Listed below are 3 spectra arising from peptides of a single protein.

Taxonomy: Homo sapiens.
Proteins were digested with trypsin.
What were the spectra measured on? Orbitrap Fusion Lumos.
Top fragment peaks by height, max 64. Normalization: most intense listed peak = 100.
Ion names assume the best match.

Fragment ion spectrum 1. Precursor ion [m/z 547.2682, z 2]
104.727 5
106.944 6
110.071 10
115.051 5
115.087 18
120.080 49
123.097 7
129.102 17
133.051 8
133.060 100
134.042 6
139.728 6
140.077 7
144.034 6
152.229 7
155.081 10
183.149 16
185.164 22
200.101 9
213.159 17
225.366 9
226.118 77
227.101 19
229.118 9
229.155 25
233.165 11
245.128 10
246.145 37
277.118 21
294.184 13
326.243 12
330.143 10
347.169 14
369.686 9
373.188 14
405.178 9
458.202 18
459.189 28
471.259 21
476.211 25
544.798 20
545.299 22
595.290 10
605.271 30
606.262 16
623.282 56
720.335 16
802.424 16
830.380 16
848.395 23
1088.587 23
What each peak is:
133.06 → y1
226.12 → int. PQ
623.28 → b5
120.08 → immonium F
246.15 → y2
605.27 → b5-H2O
459.19 → b4-NH3
476.21 → b4
848.40 → b7
277.12 → int. FE
471.26 → y4
458.20 → b4-H2O
720.34 → b6
606.26 → b5-NH3
830.38 → b7-H2O
373.19 → int. FPQ
347.17 → b3
595.29 → a5
245.13 → int. FP
330.14 → b3-NH3
229.12 → y2-NH3
200.10 → b2
115.05 → y1-H2O
Possible identities:
  QAFEFPQIN 99%

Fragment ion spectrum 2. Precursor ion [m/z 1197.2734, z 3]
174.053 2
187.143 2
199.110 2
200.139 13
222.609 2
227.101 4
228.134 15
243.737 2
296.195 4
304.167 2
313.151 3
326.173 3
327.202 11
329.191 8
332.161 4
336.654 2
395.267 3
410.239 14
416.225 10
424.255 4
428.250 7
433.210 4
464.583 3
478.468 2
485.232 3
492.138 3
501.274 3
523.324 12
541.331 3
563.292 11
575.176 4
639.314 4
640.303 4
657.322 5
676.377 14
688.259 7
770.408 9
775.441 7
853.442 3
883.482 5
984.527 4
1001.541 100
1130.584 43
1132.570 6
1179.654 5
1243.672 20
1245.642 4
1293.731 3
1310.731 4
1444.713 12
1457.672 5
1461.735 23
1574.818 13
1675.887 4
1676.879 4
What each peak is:
1001.54 → y9
1130.58 → y10
1461.74 → y12
1243.67 → y11
228.13 → b2
676.38 → y6
410.24 → b4-H2O
200.14 → a2
1574.82 → y13
1444.71 → y12-NH3
523.32 → b5-H2O
327.20 → b3
563.29 → y5
416.23 → y4
329.19 → y3
428.25 → b4
775.44 → y7
332.16 → int. IW(+31.99)
1310.73 → b13
433.21 → int. TIW(+31.99)
227.10 → int. EP
313.15 → int. PNT
541.33 → b5
492.14 → int. C(+57.02)SDE
326.17 → int. PEV
485.23 → int. PNTTA
501.27 → y9 2+
199.11 → int. EP-CO
304.17 → int. IW(+31.99)-CO
Possible identities:
  NLVTLPNTTATAILC(+57.02)SDETIW(+31.99)LEPEVLFSGPR 90%

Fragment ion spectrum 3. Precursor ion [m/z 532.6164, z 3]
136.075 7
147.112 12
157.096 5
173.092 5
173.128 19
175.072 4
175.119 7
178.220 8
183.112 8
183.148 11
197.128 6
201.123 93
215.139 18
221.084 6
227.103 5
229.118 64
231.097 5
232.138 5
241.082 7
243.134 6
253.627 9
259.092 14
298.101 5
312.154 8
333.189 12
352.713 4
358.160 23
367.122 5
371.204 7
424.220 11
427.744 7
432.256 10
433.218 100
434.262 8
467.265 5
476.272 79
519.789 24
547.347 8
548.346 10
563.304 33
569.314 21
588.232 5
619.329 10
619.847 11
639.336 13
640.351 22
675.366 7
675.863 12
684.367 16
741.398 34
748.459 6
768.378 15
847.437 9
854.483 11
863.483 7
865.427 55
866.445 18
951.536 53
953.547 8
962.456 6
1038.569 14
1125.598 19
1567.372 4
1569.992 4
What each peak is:
201.12 → a2
476.27 → y9 2+
229.12 → b2
951.54 → y9
741.40 → y7
563.30 → y11 2+
519.79 → y10 2+
358.16 → b3
640.35 → y6
569.31 → y5
1125.60 → y11
215.14 → int. LT
684.37 → y13 2+
259.09 → int. EE
1038.57 → y10
333.19 → y3
675.86 → y13-H2O 2+ isotope
854.48 → y8
619.85 → y12 2+
432.26 → y4
241.08 → int. EE-H2O
675.37 → y13-H2O 2+
371.20 → y7 2+
175.12 → y1
427.74 → y8 2+
243.13 → int. EL
197.13 → int. LT-H2O
467.27 → y9-H2O 2+
231.10 → int. EE-CO
232.14 → y2
173.09 → int. TA
175.07 → int. SS
Possible identities:
  VEELSSPLTAHVTGR 99%

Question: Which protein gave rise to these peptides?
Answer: Retinoid isomerohydrolase (RPE65, Q16518).

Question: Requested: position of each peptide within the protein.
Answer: VEELSSPLTAHVTGR (19-33), NLVTLPNTTATAILCSDETIWLEPEVLFSGPR (382-413), QAFEFPQIN (414-422).

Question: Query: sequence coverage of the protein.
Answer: The coverage comes to 56 of 533 residues, or 11%.